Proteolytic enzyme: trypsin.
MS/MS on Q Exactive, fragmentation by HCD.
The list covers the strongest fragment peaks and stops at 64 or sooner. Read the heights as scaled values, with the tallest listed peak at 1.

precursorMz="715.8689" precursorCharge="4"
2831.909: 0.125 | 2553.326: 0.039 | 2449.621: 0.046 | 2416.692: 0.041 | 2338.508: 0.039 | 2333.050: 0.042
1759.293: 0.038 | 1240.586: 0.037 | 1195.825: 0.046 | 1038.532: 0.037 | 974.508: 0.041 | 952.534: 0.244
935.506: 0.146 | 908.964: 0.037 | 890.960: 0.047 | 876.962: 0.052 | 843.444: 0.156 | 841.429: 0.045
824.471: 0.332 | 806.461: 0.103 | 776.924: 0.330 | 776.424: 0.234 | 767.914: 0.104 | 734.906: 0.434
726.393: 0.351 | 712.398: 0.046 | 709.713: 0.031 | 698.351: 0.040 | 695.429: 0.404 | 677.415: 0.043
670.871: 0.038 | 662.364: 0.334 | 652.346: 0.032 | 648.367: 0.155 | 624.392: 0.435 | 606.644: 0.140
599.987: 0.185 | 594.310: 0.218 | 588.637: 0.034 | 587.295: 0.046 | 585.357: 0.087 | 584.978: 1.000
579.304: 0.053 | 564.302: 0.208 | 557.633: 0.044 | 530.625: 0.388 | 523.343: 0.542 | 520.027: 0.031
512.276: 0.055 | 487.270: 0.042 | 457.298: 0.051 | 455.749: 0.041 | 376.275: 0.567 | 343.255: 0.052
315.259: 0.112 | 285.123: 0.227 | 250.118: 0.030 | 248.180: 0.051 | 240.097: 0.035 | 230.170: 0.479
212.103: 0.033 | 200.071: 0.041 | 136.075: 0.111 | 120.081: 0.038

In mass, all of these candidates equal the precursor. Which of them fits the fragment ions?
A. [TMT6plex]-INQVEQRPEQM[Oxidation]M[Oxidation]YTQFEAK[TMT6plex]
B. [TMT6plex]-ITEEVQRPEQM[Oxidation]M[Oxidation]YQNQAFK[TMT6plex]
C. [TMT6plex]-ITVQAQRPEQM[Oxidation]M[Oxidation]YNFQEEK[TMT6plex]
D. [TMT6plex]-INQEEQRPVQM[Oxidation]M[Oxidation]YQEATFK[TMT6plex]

Choice D, [TMT6plex]-INQEEQRPVQM[Oxidation]M[Oxidation]YQEATFK[TMT6plex]. For the b and y ions, the match counts are 7 for A, 4 for B, 3 for C and 13 for D.

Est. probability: 0.90
Ions assigned:
376.28,y1
523.34,y2
230.17,intact tag
624.39,y3
695.43,y4
726.39,b10^2+
662.36,b9^2+
824.47,y5
952.53,y6
564.30,b7^2+
843.44,b5
935.51,y6-NH3
315.26,a1
136.08,immonium Y
806.46,y5-H2O
585.36,b3
343.26,b1
457.30,b2
677.42,y4-H2O
120.08,immonium F